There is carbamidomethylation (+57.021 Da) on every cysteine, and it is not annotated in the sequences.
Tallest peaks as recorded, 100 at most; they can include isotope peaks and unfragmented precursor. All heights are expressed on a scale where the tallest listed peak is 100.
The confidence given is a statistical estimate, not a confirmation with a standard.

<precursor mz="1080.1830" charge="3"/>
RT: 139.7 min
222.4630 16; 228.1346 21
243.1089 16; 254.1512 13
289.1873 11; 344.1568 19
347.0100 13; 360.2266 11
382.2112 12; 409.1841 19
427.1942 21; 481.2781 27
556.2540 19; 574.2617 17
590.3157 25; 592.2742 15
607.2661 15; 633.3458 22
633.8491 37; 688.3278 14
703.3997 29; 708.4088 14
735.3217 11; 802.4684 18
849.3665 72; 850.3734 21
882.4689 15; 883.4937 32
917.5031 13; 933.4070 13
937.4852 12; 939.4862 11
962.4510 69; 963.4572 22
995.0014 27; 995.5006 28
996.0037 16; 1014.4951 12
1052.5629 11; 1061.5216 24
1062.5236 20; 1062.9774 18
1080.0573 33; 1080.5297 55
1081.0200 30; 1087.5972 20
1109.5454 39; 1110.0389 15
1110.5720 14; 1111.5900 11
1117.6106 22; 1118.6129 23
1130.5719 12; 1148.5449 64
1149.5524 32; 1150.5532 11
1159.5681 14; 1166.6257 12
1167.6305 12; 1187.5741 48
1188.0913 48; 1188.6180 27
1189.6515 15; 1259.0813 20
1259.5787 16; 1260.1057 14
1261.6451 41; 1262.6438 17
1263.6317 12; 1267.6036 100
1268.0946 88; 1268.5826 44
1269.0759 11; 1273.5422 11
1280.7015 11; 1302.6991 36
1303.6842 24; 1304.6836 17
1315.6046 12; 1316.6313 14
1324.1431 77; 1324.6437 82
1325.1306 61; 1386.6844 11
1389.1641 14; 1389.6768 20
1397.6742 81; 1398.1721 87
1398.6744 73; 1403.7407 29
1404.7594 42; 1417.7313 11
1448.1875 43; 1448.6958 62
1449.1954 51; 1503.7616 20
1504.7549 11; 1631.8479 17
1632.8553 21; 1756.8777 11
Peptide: AGNTTFLCGVNDDRVDEILSVINQTCGNR
Confidence: secure, 99%
Other contenders: none
Mods: only the fixed ones; Theoretical neutral mass: 3237.5143 Da; Mass error: +4.0 ppm; Intensity explained: 58%; Bonds covered: 17 of 28; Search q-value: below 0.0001
Marked peaks: 607.27 y(5), 735.32 y(6), 849.37 y(7), 962.45 y(8), 1061.52 y(9), 1148.54 y(10), 1261.65 y(11), 1503.76 y(13), 937.49 y(16)++, 995.00 y(17)++, 1109.55 y(19)++, 1187.57 y(21)++, 1267.60 y(22)++, 1324.14 y(23)++, 1397.67 y(24)++, 1448.19 y(25)++, 243.11 b(3), 344.16 b(4), 592.27 b(6), 1316.63 b(24)++, 1259.08 y(22)-NH3++, 1315.60 y(23)-NH3++, 1389.16 y(24)-NH3++, 427.19 b(5)-H2O, 574.26 b(6)-H2O, 688.33 b(7)-NH3, 850.37 y(7) isotope, 963.46 y(8) isotope, 995.50 y(17)++ isotope, 996.00 y(17)++ 2nd isotope, 1062.52 y(9) isotope, 1110.04 y(19)++ isotope, 1149.55 y(10) isotope, 1150.55 y(10) 2nd isotope, 1259.58 y(22)-NH3++ isotope, 1262.64 y(11) isotope, 1268.09 y(22)++ isotope, 1324.64 y(23)++ isotope, 1389.68 y(24)-NH3++ isotope, 1398.17 y(24)++ isotope, 1398.67 y(24)++ 2nd isotope, 1448.70 y(25)++ isotope, 1449.20 y(25)++ 2nd isotope, 1504.75 y(13) isotope
Looks chimeric with: NIPGVQVTTAQGLNVLDITNADSLVITEAAAK [z=3] - 228.13 b(2), 289.19 y(3), 360.23 y(4), 382.21 b(4), 481.28 b(5), 590.32 y(6), 703.40 y(7), 708.41 b(7), 802.47 y(8), 1117.61 y(11), 1166.63 b(12), 1302.70 y(13), 1403.74 y(14), 1631.85 y(16)

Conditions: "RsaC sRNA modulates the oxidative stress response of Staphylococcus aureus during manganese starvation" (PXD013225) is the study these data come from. This one is from Staphylococcus aureus. Sample conditions: material: cytoplasmic proteins; method: label-free nanoLC-MS/MS. Cleaved with trypsin.